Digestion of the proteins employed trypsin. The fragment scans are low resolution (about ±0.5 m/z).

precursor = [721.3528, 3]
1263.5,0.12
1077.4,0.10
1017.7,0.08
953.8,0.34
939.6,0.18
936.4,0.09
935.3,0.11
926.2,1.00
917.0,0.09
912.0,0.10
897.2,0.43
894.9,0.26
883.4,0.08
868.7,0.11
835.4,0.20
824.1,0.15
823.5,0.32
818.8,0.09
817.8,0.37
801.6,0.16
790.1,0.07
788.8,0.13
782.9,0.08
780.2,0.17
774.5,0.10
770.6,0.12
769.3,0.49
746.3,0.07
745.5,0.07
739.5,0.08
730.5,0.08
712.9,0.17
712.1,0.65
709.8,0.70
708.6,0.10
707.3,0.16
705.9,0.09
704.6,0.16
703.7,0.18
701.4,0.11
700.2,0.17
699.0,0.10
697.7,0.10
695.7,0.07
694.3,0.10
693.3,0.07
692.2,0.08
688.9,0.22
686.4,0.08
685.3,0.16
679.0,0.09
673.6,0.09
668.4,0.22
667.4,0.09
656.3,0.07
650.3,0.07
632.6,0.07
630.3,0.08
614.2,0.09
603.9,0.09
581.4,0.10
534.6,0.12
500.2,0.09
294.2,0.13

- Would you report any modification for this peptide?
  No, none to report.

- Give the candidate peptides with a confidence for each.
  QQIFSVNYDKGITSGDDFK
Estimated probability: 99%
Competing matches: none

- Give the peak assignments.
  m/z 294.2: y(2)
m/z 534.6: y(10)^2
m/z 581.4: y(5)
m/z 650.3: y(6)-18
m/z 668.4: y(6)
m/z 673.6: y(12)^2
m/z 679.0: y(18)^3
m/z 697.7: b(12)^2
m/z 730.5: y(13)^2
m/z 769.3: y(7)
m/z 780.2: y(14)^2
m/z 817.8: b(7)
m/z 818.8: b(7)+i
m/z 823.5: y(15)^2
m/z 868.7: b(16)-18^2
m/z 897.2: y(16)^2
m/z 926.2: b(17)-18^2
m/z 935.3: b(17)^2
m/z 939.6: y(9)
m/z 953.8: y(17)^2
m/z 1017.7: y(18)^2

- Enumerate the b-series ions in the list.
  b7, b12 and b17.

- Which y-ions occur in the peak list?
  y2, y5, y6, y7, y9, y10, y12, y13, y14, y15, y16, y17 and y18.

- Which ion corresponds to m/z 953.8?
  At m/z 953.8 the ion is y(17)^2, which denotes the last 17 residues (IFSVNYDKGITSGDDFK), charge 2+.